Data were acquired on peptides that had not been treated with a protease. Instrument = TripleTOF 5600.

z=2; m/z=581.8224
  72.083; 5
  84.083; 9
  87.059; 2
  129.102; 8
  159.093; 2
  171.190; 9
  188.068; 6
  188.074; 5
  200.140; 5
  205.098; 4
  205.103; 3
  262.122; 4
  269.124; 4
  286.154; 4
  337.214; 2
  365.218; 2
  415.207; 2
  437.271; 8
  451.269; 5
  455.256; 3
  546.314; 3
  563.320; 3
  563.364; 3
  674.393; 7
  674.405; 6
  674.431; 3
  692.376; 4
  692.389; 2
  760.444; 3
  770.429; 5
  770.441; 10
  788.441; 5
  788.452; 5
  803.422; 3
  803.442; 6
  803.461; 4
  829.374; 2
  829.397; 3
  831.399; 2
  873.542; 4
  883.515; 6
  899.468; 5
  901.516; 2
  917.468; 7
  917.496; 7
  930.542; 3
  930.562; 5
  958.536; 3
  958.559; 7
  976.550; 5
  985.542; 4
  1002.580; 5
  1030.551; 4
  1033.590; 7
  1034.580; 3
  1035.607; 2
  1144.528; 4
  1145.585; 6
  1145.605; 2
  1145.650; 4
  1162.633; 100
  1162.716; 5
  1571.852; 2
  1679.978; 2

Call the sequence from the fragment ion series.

At charge 2+, a precursor m/z of 581.8224 gives a neutral mass of 1161.630 Da.

Here is the y series, read from the C-terminus and starting from water plus a proton (19.018):
y1 205.098: +186.080 = W
y2 262.122: +57.024 = G
y ion 1033.590: +771.468 = a gap, not read here
Gap between the last y ion and the whole peptide (MH+): 129.05 = E

b series, N-terminal end first, starting from the mass of a proton (1.007):
b2 286.154: +285.147 = a gap, perhaps E + R, or V + W
b4 546.314: +260.160 = a gap, perhaps F + L/I
b5 674.393: +128.079 = K
b6 788.441: +114.048 = N
b7 901.516: +113.075 = L/I
b8 958.536: +57.020 = G
From the last b ion to the whole peptide (MH+ - H2O): 186.09 = W

b 286.154 plus y 1033.590 differs from the neutral mass plus two protons by 156.10 = R

So far the sequence reads ER<gap 260.160>KNLGW, with masses in place of the unread parts. Each L may be isoleucine.

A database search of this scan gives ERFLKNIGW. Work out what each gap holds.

Gap 260.160 -> FL (260.152)
Calculated mass 1161.629 Da; observed 1161.630 Da.

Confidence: almost certain, 99%
Fragment ions: {"205.098": "y1", "262.122": "y2", "1033.590": "y8", "286.154": "b2", "546.314": "b4", "674.393": "b5", "788.441": "b6", "901.516": "b7", "451.269": "b7++", "958.536": "b8", "269.124": "b2-NH3", "415.207": "b3-H2O", "770.429": "b6-H2O", "883.515": "b7-H2O", "760.444": "a6", "1162.633": "p", "159.093": "W immonium"}